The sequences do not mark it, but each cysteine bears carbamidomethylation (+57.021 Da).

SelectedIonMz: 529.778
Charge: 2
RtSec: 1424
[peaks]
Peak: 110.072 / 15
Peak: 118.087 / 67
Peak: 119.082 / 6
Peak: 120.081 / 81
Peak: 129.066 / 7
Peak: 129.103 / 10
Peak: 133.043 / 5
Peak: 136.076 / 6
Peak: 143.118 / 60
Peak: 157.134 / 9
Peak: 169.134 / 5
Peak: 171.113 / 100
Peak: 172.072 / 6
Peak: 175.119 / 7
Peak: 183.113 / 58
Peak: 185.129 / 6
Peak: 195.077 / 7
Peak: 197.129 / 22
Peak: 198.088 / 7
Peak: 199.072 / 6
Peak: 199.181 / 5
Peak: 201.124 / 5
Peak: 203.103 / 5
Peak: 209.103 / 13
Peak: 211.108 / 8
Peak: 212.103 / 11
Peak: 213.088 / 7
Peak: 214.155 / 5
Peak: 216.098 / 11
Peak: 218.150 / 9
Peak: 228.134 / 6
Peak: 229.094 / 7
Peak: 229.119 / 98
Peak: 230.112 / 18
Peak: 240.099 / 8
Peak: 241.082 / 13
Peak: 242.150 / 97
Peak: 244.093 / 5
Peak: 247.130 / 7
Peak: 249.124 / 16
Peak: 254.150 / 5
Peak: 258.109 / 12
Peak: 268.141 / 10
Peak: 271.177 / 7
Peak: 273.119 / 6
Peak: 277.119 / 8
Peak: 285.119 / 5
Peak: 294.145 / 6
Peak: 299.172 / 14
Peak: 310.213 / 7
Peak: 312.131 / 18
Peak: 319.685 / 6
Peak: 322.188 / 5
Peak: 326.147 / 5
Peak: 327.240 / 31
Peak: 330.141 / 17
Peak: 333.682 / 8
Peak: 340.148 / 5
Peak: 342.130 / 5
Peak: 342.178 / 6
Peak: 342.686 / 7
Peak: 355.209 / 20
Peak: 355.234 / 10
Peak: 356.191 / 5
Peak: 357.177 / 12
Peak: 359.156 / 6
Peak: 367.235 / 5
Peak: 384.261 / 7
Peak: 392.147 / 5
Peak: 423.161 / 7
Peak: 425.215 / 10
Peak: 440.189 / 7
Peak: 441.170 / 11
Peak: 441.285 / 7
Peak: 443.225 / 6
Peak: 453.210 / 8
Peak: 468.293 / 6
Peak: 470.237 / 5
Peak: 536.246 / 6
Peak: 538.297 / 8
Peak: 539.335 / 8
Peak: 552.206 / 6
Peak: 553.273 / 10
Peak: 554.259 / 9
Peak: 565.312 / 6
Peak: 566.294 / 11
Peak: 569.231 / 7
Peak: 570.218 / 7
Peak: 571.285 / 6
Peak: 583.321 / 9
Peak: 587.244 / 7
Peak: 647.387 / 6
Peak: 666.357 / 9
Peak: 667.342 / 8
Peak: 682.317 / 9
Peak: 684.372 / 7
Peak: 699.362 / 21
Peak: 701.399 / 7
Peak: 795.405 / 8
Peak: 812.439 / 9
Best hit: LGALGGNTQEV
Conf.: confident
Calculated monoisotopic mass: 1057.5404 Da; Backbone bonds with an ion: 7 of 10; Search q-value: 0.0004; Protein match: Pancreatic adenocarcinoma up-regulated factor (ZG16B, Q96DA0); Residues: 65-75; Neutral mass: 1057.541 Da; Peptide ends: one end was not made by the enzyme
Ions assigned:
118.087 → y(1)
143.118 → a(2)
171.113 → b(2)
214.155 → a(3)
228.134 → int(LGG)
229.094 → int(GGN)
229.119 → y(2)-H2O
242.150 → b(3)
247.130 → y(2)
273.119 → int(GNT)
299.172 → int(GALG)
327.240 → a(4)
330.141 → int(GGNT)
342.178 → int(LGGN)
355.234 → b(4)
357.177 → y(3)-H2O
359.156 → int(TQE)
565.312 → b(7)-H2O
566.294 → b(7)-NH3
583.321 → b(7)
666.357 → b(8)-H2O
667.342 → b(8)-NH3
684.372 → b(8)
795.405 → b(9)-NH3

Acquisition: Sample: Homo sapiens. Conditions of this sample: material: sputum. Proteins were cut into peptides with trypsin. The mass spectrometer was Q Exactive HF.